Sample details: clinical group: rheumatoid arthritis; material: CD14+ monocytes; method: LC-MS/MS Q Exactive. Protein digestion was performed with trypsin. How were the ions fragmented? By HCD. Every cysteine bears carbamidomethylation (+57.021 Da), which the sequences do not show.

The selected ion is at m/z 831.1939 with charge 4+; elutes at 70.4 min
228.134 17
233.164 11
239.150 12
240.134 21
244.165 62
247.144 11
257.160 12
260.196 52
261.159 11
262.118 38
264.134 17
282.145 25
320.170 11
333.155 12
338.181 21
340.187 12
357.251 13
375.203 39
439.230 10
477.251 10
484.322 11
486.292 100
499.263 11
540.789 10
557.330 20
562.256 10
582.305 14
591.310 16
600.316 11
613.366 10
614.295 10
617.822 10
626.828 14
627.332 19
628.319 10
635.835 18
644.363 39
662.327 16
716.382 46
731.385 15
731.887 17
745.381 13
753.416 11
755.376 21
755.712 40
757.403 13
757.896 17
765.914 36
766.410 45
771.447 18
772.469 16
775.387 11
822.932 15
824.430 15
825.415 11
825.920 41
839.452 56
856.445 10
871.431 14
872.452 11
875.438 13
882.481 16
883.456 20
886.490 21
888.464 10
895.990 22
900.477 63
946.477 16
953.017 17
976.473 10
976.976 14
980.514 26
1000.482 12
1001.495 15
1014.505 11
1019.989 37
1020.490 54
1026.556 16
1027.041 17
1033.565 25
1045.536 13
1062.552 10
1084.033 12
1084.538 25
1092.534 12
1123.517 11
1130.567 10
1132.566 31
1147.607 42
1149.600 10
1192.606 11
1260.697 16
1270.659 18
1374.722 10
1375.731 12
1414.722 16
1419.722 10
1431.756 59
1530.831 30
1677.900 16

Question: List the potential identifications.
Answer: KQKVEGTEPTTAFNLFVGNLNFNKSAPELK, 0.99

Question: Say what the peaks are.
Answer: 260.196 (y2), 486.292 (y4), 557.330 (y5), 644.363 (y6), 886.490 (y8), 1033.565 (y9), 1147.607 (y10), 1260.697 (y11), 1374.722 (y12), 1431.756 (y13), 716.382 (y13++), 1530.831 (y14), 765.914 (y14++), 1677.900 (y15), 839.452 (y15++), 895.990 (y16++), 953.017 (y17++), 1026.556 (y18++), 1419.722 (y26++), 257.160 (b2), 484.322 (b4), 613.366 (b5), 771.447 (b7), 900.477 (b8), 499.263 (b9++), 600.316 (b11++), 1270.659 (b12), 635.835 (b12++), 822.932 (b15++), 627.332 (y6-NH3), 1130.567 (y10-NH3), 1414.722 (y13-NH3), 757.403 (y14-NH3++), 239.150 (b2-H2O), 240.134 (b2-NH3), 753.416 (b7-H2O), 883.456 (b8-NH3), 980.514 (b9-NH3), 540.789 (b10-H2O++), 591.310 (b11-H2O++), 626.828 (b12-H2O++), 228.134 (internal-NL), 233.164 (internal-LF-CO), 247.144 (internal-FV), 261.159 (internal-LF), 262.118 (internal-FN), 333.155 (internal-AFN), 340.187 (internal-PEL), 375.203 (internal-FNL), 766.410 (y14++ 13C), 1375.731 (y12 13C)